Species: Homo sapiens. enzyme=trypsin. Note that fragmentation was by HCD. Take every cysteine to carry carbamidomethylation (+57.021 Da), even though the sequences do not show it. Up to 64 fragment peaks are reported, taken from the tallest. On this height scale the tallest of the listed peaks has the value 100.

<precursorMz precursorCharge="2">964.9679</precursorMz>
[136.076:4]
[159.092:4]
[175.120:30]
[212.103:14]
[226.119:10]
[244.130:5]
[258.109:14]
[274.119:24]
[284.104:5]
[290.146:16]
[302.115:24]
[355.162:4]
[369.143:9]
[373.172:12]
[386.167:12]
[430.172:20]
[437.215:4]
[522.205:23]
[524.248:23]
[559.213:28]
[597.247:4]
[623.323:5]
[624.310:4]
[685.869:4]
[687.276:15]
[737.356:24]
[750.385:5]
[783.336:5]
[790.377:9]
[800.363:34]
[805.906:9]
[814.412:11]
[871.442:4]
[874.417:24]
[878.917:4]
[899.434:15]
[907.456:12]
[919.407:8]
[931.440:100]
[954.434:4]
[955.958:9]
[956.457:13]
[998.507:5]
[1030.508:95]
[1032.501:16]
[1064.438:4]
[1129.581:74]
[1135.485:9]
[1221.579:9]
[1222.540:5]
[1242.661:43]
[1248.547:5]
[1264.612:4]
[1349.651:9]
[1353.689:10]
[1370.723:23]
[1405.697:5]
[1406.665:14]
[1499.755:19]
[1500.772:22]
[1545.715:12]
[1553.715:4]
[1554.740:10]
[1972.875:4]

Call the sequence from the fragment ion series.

Precursor m/z = 964.9679, charge = 2+, neutral mass = 1927.921 Da.

y ladder, read from the C-terminal end, beginning with water plus a proton (19.018):
y1 175.120: +156.102 = R
y2 290.146: +115.026 = D
y3 437.215: +147.069 = F
y4 524.248: +87.033 = S
y5 623.323: +99.075 = V
y6 737.356: +114.033 = N
y7 874.417: +137.061 = H
y8 931.440: +57.023 = G
y9 1030.508: +99.068 = V
y10 1129.581: +99.073 = V
y11 1242.661: +113.080 = L/I
y12 1370.723: +128.062 = Q
y13 1499.755: +129.032 = E
From the final y ion to the full peptide (MH+): 429.17 = a gap of unknown composition

The b ladder begins at 1.007 (a proton) and is read from the N-terminus:
b2 302.115: +301.108 = a gap that fits D + W (order open)
b3 430.172: +128.057 = Q
b4 559.213: +129.041 = E
b5 687.276: +128.063 = Q
b6 800.363: +113.087 = L/I
b7 899.434: +99.071 = V
b8 998.507: +99.073 = V
b(n) 1405.697: +407.190 = a gap of unknown composition

Putting the steps together: (301.108 Da)QEQLVVGHNVSFDR. This is not a full sequence. Read L as L or I.

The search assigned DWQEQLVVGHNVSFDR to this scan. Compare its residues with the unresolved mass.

301.108 = DW (calculated 301.106)
The peptide's calculated mass is 1927.918 Da.

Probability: 0.99
Fragment ions: 159.092 -> W immonium; 175.120 -> y1; 258.109 -> int. QE; 274.119 -> a2; 284.104 -> b2-H2O; 290.146 -> y2; 302.115 -> b2; 386.167 -> int. QEQ; 430.172 -> b3; 437.215 -> y3; 524.248 -> y4; 559.213 -> b4; 623.323 -> y5; 685.869 -> y12²⁺; 687.276 -> b5; 737.356 -> y6; 750.385 -> y13²⁺; 783.336 -> b6-NH3; 800.363 -> b6; 805.906 -> y14-NH3²⁺; 814.412 -> y14²⁺; 874.417 -> y7; 899.434 -> b7; 907.456 -> y15²⁺; 931.440 -> y8; 955.958 -> prec-H2O²⁺; 956.457 -> prec-NH3²⁺; 998.507 -> b8; 1030.508 -> y9; 1129.581 -> y10; 1242.661 -> y11; 1353.689 -> y12-NH3; 1370.723 -> y12; 1405.697 -> b12; 1499.755 -> y13